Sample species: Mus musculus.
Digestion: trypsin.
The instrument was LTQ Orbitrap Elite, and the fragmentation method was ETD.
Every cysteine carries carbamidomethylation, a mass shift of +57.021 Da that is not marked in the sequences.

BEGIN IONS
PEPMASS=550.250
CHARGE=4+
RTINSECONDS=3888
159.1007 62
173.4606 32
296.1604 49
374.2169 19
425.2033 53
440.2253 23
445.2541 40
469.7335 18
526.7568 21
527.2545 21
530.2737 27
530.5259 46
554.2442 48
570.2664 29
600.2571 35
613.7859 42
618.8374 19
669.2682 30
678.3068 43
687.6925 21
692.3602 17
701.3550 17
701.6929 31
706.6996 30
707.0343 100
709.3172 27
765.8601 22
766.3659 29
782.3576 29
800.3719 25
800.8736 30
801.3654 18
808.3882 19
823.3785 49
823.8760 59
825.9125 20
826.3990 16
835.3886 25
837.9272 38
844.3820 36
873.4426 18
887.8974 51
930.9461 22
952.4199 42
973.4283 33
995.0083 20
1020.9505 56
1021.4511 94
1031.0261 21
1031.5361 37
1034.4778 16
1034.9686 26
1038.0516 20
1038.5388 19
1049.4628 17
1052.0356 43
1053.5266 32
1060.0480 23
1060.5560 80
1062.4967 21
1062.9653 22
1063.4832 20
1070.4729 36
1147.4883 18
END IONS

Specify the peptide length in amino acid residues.
Residues: 18.

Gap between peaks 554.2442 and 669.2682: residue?
For a gap of 115.0240, the match is aspartate (D), with residue mass 115.0269.

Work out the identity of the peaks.
159.1007 z1 +R
296.1604 z2 +H
425.2033 z3 +E
554.2442 z4 +E
669.2682 z5 +D
782.3576 z6 +L
469.7335 z7^2+ +R
526.7568 z8^2+ +N
570.2664 z9^2+ +S
613.7859 z10^2+ +S
678.3068 z11^2+ +E
800.3719 z13^2+ +ML
440.2253 c4
600.2571 c5 +C
844.3820 c7 +ML
973.4283 c8 +E
1147.4883 c10 +SS
709.3172 c12^2+ +NR
765.8601 c13^2+ +L
823.3785 c14^2+ +D
887.8974 c15^2+ +E
952.4199 c16^2+ +E
1020.9505 c17^2+ +H
527.2545 z8^2+ iso1
766.3659 c13^2+ iso1
800.8736 z13^2+ iso1
823.8760 c14^2+ iso1
1021.4511 c17^2+ iso1

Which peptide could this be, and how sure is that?
NNPPCMLESSNRLDEEHR (prob. 0.99)